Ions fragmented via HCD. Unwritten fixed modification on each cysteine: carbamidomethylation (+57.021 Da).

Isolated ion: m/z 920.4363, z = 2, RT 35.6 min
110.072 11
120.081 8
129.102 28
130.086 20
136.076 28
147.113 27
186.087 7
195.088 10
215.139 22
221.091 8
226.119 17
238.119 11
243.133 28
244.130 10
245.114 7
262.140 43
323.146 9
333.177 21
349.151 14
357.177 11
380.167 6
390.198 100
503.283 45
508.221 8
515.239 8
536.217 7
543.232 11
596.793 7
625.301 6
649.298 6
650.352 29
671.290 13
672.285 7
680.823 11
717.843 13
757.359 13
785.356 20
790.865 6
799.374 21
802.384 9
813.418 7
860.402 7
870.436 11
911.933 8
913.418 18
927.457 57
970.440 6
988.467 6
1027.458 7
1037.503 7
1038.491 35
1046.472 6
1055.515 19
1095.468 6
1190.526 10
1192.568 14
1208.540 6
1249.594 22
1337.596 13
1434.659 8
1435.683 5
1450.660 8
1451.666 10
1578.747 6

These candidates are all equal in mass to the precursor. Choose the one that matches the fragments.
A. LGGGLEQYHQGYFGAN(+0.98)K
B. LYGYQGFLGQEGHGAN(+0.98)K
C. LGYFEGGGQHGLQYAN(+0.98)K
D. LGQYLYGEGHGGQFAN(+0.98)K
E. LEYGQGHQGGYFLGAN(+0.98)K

Option E. Matching b and y ions: 7 for A, 7 for B, 5 for C, 5 for D and 26 for E.

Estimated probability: 99%
Peak assignments: 110.072 is Imm-H, 120.081 is Imm-F, 129.102 is y1-H2O, 130.086 is y1-NH3, 136.076 is Imm-Y, 147.113 is y1, 186.087 is int. GQ, 195.088 is int. GH, 215.139 is a2, 221.091 is int. YG, 243.133 is b2, 244.130 is y2-H2O, 245.114 is y2-NH3, 262.140 is y2, 323.146 is int. QGH, 333.177 is y3, 349.151 is int. YGQ, 357.177 is int. LGAN(+0.98), 380.167 is int. GQGH, 390.198 is y4, 503.283 is y5, 596.793 is y11++, 625.301 is y12++, 650.352 is y6, 680.823 is y13-NH3++, 717.843 is y14++, 757.359 is a7, 785.356 is b7, 790.865 is y15-NH3++, 799.374 is y15++, 813.418 is y7, 870.436 is y8, 911.933 is parent-NH3++, 913.418 is b8, 927.457 is y9, 970.440 is b9, 1027.458 is b10, 1038.491 is y10-NH3, 1055.515 is y10, 1190.526 is b11, 1192.568 is y11, 1249.594 is y12, 1337.596 is b12, 1434.659 is y14, 1450.660 is b13, 1451.666 is b13 iso1, 1578.747 is b15